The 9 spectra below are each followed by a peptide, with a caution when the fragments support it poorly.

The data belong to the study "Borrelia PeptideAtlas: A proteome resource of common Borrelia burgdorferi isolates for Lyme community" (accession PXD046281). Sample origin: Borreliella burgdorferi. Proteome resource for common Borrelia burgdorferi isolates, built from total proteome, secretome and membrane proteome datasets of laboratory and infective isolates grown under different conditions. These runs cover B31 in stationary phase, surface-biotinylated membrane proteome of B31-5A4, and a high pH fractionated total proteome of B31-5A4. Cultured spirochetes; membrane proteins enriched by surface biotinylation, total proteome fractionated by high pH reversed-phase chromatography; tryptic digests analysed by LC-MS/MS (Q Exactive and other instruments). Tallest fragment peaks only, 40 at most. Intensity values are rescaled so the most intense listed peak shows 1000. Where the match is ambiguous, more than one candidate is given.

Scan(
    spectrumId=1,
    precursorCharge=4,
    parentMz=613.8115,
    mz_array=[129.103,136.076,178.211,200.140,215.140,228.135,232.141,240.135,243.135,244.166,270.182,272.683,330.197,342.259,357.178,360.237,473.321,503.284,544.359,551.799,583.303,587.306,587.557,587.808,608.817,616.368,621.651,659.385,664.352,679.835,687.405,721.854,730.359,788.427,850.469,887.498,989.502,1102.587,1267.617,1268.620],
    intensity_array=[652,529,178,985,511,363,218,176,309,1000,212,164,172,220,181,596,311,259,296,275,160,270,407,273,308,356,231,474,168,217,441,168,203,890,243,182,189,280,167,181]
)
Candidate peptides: unassigned

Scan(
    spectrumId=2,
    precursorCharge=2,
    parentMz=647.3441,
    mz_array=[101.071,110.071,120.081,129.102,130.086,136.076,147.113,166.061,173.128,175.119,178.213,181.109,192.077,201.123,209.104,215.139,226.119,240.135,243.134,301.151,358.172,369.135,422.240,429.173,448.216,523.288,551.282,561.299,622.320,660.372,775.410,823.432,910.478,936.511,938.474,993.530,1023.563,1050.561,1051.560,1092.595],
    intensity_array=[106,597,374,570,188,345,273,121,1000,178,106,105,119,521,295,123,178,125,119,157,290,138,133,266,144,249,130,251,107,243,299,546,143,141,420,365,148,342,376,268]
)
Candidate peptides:
* (ac)-SLGGLYVIGSER via the M+1 peak | 90%
Share of listed intensity explained: 30%
Annotated peaks: 175.119 y1 | 448.216 y4 | 561.299 y5 | 660.372 y6 | 823.432 y7 | 936.511 y8 | 993.530 y9 | 1050.561 y10 | 243.134 b2 | 215.139 a2 | 136.076 immonium Y | 1051.560 y10 M+1

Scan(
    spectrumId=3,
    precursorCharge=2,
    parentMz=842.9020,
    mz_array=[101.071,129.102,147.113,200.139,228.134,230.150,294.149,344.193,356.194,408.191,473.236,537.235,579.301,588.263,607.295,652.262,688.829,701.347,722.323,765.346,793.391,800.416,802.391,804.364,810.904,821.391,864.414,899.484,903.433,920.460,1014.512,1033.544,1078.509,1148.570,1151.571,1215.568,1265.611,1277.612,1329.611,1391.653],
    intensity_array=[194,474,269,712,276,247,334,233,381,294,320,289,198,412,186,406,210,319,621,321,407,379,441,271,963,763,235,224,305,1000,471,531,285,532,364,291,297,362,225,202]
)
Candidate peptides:
* NLQNHDVVIDENM(ox)K | 99%
Share of listed intensity explained: 96%
Annotated peaks: 147.113 y1 | 294.149 y2 | 408.191 y3 | 537.235 y4 | 652.262 y5 | 765.346 y6 | 864.414 y7 | 1078.509 y9 | 1215.568 y10 | 1329.611 y11 | 228.134 b2 | 356.194 b3 | 607.295 b5 | 722.323 b6 | 821.391 b7 | 920.460 b8 | 1033.544 b9 | 1148.570 b10 | 1277.612 b11 | 1391.653 b12 | 129.102 y1-H2O | 230.150 y2-CH4SO | 344.193 y3-CH4SO | 588.263 y5-CH4SO | 701.347 y6-CH4SO | 800.416 y7-CH4SO | 899.484 y8-CH4SO | 473.236 y8-H2O(2+) | 1014.512 y9-CH4SO | 1151.571 y10-CH4SO | 1265.611 y11-CH4SO | 804.364 b7-NH3 | 903.433 b8-NH3 | 200.139 a2 | 579.301 a5 | 793.391 a7 | 810.904 precursor-CH4SO(2+) | 101.071 immonium Q

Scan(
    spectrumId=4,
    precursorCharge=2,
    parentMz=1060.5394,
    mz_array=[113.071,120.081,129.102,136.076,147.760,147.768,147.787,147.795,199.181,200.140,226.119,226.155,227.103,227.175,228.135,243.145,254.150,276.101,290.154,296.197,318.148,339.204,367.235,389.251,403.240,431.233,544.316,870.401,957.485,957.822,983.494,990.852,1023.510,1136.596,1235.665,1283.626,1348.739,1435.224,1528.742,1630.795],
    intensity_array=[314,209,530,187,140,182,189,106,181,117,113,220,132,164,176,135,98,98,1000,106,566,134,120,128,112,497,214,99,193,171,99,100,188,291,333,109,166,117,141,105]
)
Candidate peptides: no confident match

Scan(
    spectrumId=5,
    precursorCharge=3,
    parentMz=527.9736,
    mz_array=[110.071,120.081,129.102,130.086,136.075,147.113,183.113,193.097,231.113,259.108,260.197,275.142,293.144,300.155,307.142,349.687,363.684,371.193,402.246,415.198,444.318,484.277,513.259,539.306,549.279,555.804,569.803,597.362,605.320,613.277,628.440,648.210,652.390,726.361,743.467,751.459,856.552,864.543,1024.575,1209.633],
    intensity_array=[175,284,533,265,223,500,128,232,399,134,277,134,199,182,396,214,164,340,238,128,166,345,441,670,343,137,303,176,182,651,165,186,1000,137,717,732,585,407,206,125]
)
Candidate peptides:
* M(ox)KEAHIIDAIALIK | 99%
Share of listed intensity explained: 53%
Annotated peaks: 147.113 y1 | 260.197 y2 | 444.318 y4 | 628.440 y6 | 743.467 y7 | 856.552 y8 | 613.277 b5 | 307.142 b5(2+) | 726.361 b6 | 363.684 b6(2+) | 513.259 b9(2+) | 569.803 b10(2+) | 1209.633 b11 | 605.320 b11(2+) | 129.102 y1-H2O | 130.086 y1-NH3 | 259.108 b2-NH3 | 549.279 b5-CH4SO | 300.155 int IDA | 371.193 int DAIA | 110.071 immonium H

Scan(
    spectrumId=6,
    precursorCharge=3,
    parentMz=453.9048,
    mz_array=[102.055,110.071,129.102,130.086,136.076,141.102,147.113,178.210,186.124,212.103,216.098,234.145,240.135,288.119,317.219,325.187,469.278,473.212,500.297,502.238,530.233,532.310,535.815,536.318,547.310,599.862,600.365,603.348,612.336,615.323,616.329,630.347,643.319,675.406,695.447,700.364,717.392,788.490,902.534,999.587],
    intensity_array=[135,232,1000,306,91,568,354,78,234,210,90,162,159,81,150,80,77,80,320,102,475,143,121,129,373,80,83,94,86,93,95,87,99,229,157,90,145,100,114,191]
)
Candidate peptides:
* SRNN(deam)GINAANLSK | 80%
* SRN(deam)NGINAANLSK | 15%
Annotated peaks, taking the likeliest candidate: 147.113 y1 | 234.145 y2 | 532.310 y5 | 603.348 y6 | 717.392 y7 | 473.212 b4 | 530.233 b5 | 643.319 b6 | 129.102 y1-H2O | 130.086 y1-NH3 | 700.364 y7-NH3 | 502.238 a5 | 615.323 a6

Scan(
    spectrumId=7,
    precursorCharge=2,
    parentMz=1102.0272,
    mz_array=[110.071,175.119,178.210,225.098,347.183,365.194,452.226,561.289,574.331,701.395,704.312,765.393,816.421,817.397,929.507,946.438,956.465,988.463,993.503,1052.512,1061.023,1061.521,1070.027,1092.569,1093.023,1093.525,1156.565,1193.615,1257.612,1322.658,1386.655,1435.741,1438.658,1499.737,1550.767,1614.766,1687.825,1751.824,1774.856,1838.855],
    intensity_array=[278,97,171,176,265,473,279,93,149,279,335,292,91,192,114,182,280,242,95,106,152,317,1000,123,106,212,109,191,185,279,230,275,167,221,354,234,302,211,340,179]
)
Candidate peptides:
* NIHSHDIETYLDTM(ox)GIATR | 99%
Share of listed intensity explained: 89%
Annotated peaks: 175.119 y1 | 765.393 y7 | 993.503 y9 | 1156.565 y10 | 1257.612 y11 | 1386.655 y12 | 1499.737 y13 | 1614.766 y14 | 1751.824 y15 | 1838.855 y16 | 988.463 y17(2+) | 365.194 b3 | 452.226 b4 | 704.312 b6 | 817.397 b7 | 946.438 b8 | 1438.658 b12 | 701.395 y7-CH4SO | 816.421 y8-CH4SO | 929.507 y9-CH4SO | 1092.569 y10-CH4SO | 1193.615 y11-CH4SO | 1322.658 y12-CH4SO | 1435.741 y13-CH4SO | 1550.767 y14-CH4SO | 1687.825 y15-CH4SO | 1774.856 y16-CH4SO | 956.465 y17-CH4SO(2+) | 347.183 b3-H2O | 1070.027 precursor-CH4SO(2+) | 1093.023 precursor-H2O(2+) | 225.098 int HS | 110.071 immonium H | 1093.525 precursor-H2O(2+) M+1

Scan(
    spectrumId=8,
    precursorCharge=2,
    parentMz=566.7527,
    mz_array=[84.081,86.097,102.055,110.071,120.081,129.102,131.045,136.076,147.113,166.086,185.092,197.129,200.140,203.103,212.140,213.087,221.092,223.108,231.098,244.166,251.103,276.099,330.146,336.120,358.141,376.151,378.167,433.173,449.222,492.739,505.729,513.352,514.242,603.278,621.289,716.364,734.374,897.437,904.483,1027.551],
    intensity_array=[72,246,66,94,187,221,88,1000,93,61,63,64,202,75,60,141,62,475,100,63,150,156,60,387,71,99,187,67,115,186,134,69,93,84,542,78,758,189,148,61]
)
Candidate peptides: no reliable match

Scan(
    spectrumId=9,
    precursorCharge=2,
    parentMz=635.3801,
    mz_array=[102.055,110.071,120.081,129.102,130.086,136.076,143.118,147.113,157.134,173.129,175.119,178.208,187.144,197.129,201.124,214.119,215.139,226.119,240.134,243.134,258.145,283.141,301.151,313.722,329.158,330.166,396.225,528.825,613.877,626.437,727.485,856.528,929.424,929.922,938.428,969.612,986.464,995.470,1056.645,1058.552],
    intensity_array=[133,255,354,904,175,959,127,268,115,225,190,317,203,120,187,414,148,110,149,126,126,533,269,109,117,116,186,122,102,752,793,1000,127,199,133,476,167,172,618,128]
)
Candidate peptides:
* (ac)-GLSLETPIKLR via the M+1 peak | 90%
Share of listed intensity explained: 37%
Annotated peaks: 175.119 y1 | 626.437 y5 | 313.722 y5(2+) | 727.485 y6 | 856.528 y7 | 969.612 y8 | 1056.645 y9 | 528.825 y9(2+) | 330.166 int SLE | 102.055 immonium E